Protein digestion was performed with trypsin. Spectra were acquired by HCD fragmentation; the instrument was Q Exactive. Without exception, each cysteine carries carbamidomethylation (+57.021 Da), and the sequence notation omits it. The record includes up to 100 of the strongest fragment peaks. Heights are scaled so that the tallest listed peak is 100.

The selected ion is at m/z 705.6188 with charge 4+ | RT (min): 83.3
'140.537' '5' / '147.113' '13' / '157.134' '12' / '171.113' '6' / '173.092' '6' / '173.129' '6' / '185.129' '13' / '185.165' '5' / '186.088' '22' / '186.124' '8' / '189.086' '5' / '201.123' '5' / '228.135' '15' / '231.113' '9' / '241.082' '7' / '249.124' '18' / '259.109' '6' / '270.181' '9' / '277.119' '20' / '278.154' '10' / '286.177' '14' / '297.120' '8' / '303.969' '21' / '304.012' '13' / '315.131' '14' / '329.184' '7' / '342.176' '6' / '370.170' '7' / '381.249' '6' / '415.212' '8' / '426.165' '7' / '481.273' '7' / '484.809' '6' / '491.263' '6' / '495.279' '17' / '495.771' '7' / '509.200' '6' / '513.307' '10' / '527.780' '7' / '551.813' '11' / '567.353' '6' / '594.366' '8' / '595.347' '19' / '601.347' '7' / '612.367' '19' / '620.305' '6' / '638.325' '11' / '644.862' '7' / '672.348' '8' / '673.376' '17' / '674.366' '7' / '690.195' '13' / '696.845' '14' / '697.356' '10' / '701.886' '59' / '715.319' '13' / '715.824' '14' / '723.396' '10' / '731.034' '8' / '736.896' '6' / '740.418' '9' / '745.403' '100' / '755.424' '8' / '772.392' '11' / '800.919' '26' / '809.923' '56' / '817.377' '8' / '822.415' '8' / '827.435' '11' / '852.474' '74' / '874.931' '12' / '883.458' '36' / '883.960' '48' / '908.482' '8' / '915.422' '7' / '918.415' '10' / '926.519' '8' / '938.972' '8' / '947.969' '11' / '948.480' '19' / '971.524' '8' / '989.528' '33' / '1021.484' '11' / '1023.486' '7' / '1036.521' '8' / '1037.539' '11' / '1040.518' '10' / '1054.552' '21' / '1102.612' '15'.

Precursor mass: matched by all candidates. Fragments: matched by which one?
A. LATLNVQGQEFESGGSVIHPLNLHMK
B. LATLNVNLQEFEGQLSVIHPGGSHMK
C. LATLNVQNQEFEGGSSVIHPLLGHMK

Option A. Matches among the b and y ions: 23 for A, 7 for B and 9 for C.

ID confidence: 99%
Fragment assignments: y14^2 745.403, y7 852.474, y13^2 701.886, y15^2 809.923, y16^2 13C 883.960, y16^2 883.458, y8 989.528, y15-H2O^2 800.919, int. QG 186.088, b10 1054.552, int. EF 277.119, b6 612.367, b6-NH3 595.347, int. EF-CO 249.124, y8^2 495.279, y12^2 673.376, y9 1102.612, int. LN 228.135, int. GQE 315.131, b3 286.177, y1 147.113, b2 185.129, y16-NH3^2 874.931, a2 157.134, b10-NH3 1037.539, y17^2 947.969, y9^2 551.813, b7-NH3 723.396, b5 513.307, y2 278.154, y19^2 1040.518, y3 415.212, y17-H2O^2 938.972, b9-NH3 908.482, y6 755.424, b6-H2O 594.366, int. GQE-H2O 297.120, int. TLN 329.184, y11^2 644.862, y10^2 601.347, y14-NH3^2 736.896, b4-H2O 381.249, int. AT 173.092, int. EF-H2O 259.109, int. NVQ 342.176